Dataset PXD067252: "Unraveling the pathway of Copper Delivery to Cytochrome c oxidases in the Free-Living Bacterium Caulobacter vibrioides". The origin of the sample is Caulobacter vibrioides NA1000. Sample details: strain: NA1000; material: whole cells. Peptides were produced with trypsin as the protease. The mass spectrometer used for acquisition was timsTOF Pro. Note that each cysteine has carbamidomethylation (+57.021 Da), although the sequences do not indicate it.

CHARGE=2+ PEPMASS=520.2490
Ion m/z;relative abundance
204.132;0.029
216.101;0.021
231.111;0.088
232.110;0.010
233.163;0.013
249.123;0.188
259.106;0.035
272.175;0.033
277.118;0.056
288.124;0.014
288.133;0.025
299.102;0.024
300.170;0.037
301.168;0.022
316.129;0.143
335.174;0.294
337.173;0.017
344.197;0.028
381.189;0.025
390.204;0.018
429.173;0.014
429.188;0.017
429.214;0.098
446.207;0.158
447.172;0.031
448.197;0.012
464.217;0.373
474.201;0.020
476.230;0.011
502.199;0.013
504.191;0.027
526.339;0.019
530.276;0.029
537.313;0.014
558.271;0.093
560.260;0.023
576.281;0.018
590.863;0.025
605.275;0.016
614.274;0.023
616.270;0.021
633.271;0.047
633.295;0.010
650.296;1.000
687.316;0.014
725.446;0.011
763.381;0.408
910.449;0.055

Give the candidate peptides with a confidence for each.
1. EFIWEMGK, probability 99%

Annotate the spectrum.
y2 = 204.132 | a2 = 249.123 | b2-H2O = 259.106 | internal IW-CO = 272.175 | b2 = 277.118 | internal WE-CO = 288.133 | internal IW = 300.170 | internal WE = 316.129 | y3 = 335.174 | b3 = 390.204 | internal IWE = 429.214 | y4-H2O = 446.207 | internal WEM = 447.172 | y4 = 464.217 | internal WEMG = 504.191 | b4-H2O = 558.271 | b4 = 576.281 | y5-NH3 = 633.271 | y5 = 650.296 | b5-H2O = 687.316 | y6 = 763.381 | y7 = 910.449

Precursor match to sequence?
The expected m/z is 520.2495, making the error -1.0 ppm.

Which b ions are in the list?
b2, b3 and b4.

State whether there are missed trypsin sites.
None.